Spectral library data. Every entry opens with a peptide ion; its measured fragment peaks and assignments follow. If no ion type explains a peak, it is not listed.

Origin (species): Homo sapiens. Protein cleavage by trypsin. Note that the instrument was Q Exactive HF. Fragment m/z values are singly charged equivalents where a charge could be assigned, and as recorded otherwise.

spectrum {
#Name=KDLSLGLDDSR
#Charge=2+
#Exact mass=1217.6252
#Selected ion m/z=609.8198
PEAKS
mass=158.094;height=7.4 <y1-NH3+>
mass=171.112;height=8.8 <internal LG>
mass=175.119;height=31.0 <y1+>
mass=201.124;height=10.5 <internal LS>
mass=226.119;height=9.9 <b2-H2O+>
mass=227.102;height=17.2 <b2-NH3+>
mass=244.129;height=17.3 <b2+>
mass=262.151;height=100.0 <y2+>
mass=357.214;height=11.6 <b3+>
mass=359.167;height=10.2 <y3-H2O+>
mass=377.178;height=16.6 <y3+>
mass=426.236;height=7.3 <b4-H2O+>
mass=662.316;height=50.2 <y6+>
mass=775.395;height=40.2 <y7+>
mass=862.432;height=70.2 <y8+>
mass=957.483;height=9.9 <b9+>
mass=975.514;height=58.7 <y9+>
mass=1090.537;height=69.0 <y10+>
}
Estimated probability: 0.99